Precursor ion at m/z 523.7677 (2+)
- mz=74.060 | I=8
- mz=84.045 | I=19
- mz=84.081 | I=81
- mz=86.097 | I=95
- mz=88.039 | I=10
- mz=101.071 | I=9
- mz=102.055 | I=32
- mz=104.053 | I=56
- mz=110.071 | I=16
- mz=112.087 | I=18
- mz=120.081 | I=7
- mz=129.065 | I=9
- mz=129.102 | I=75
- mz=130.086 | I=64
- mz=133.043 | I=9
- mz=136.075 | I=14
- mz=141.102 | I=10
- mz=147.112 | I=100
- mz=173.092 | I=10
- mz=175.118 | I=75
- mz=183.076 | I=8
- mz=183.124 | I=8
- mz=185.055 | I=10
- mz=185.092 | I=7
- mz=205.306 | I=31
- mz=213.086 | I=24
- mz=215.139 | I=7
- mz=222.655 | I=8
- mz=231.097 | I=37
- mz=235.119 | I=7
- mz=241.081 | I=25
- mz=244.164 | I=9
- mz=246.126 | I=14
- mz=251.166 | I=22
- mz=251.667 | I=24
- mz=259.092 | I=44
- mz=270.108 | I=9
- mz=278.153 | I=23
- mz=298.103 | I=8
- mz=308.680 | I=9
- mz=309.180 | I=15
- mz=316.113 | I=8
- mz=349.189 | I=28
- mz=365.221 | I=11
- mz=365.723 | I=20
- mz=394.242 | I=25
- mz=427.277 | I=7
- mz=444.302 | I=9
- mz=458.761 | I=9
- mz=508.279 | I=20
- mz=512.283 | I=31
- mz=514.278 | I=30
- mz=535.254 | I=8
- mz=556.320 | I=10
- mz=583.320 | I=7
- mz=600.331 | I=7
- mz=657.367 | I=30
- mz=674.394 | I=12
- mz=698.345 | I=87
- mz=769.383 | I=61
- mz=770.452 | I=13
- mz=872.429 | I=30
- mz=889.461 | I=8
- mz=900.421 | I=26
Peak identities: imm(T) (74.060), imm(K-NH3) (84.081), imm(L/I) (86.097), imm(D) (88.039), imm(M) (104.053), imm(R-NH3) (112.087), y1-H2O (129.102), y1-NH3 (130.086), y1 (147.112), b1 (183.124), y2 (278.153), y3 (349.189), b4 (512.283), y5 (535.254), b5 (583.320), b6 (698.345), b7 (769.383), a8 (872.429), b8 (900.421)
Call: (+26.02)-RLTDADAMK, 0.80 / something unlisted, 0.20

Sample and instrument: Sample organism: Mus musculus. Recorded for this sample: genotype: wild type; treatment: IgG control pull-down. Proteins were proteolysed with trypsin. The instrument was Q Exactive, and the fragmentation method was HCD.